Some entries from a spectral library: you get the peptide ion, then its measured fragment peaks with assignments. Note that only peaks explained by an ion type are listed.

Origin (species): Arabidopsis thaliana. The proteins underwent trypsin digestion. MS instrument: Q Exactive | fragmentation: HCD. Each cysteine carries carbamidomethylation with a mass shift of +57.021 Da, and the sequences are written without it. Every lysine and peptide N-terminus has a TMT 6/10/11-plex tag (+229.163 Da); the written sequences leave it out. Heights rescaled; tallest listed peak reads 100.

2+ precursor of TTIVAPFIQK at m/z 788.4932
120.0800 | 24 [imm F]
215.1397 | 5 [internal-TI]
230.1690 | 100 [intact tag]
245.1276 | 10 [internal-PF]
303.2218 | 10 [a1]
316.1646 | 8 [internal-APF]
331.2162 | 26 [b1]
376.2736 | 55 [y1]
432.2650 | 33 [b2]
433.2741 | 7 [b2 M+1]
504.3328 | 29 [y2]
517.3520 | 19 [a3]
527.3381 | 10 [b3-H2O]
545.3489 | 62 [b3]
617.4210 | 19 [y3]
644.4160 | 66 [b4]
715.4525 | 60 [b5]
861.5364 | 77 [y5]
932.5750 | 43 [y6]
959.5809 | 12 [b7]
1031.6432 | 19 [y7]
1144.7278 | 7 [y8]
P(correct): 0.99

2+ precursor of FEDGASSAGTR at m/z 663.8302
112.0875 | 10 [imm R-NH3]
120.0809 | 6 [imm F]
158.0924 | 25 [y1-NH3]
175.1197 | 48 [y1]
230.1707 | 79 [intact tag]
259.1404 | 6 [y2-NH3]
316.1624 | 12 [y3-NH3]
333.1896 | 6 [y3]
349.2441 | 15 [a1]
377.2399 | 14 [b1]
387.2013 | 5 [y4-NH3]
404.2253 | 7 [y4]
474.2306 | 5 [y5-NH3]
478.2872 | 11 [a2]
506.2818 | 20 [b2]
621.3109 | 49 [b3]
649.3273 | 7 [y7]
654.8206 | 13 [precursor-H2O++]
678.3270 | 23 [b4]
706.3481 | 100 [y8]
721.3727 | 10 [a5]
749.3642 | 21 [b5]
808.4025 | 6 [a6]
818.3992 | 7 [b6-H2O]
821.3821 | 21 [y9]
836.4026 | 19 [b6]
895.4359 | 11 [a7]
905.4128 | 20 [b7-H2O]
906.4312 | 6 [b7-H2O M+1]
923.4315 | 16 [b7]
924.4214 | 6 [b7 M+1]
950.4179 | 24 [y10]
994.4679 | 14 [b8]
1051.4877 | 14 [b9]
P(correct): 0.90

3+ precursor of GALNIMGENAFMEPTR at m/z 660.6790
120.0829 | 39 [imm F]
158.0953 | 5 [y1-NH3]
175.1214 | 22 [y1]
186.0917 | 5 [internal-NA]
187.0743 | 12 [internal-GE]
200.1422 | 10 [internal-LN-CO]
228.1384 | 7 [internal-LN]
230.1740 | 40 [intact tag]
299.1771 | 16 [internal-ALN]
301.1213 | 5 [internal-GEN]
330.2431 | 5 [a2]
356.1994 | 14 [y3-NH3]
358.2362 | 14 [b2]
372.1582 | 5 [internal-GENA]
373.2274 | 25 [y3]
412.2646 | 7 [internal-ALNI]
471.3187 | 24 [b3]
502.2739 | 10 [y4]
557.3740 | 9 [a4]
585.3655 | 100 [b4]
633.3065 | 15 [y5]
670.4536 | 14 [a5]
698.4515 | 41 [b5]
780.3838 | 17 [y6]
829.4975 | 12 [b6]
851.4285 | 7 [y7]
886.5153 | 6 [b7]
965.4764 | 5 [y8]
966.4684 | 6 [y8 M+1]
1151.5383 | 8 [y10]
P(correct): 0.99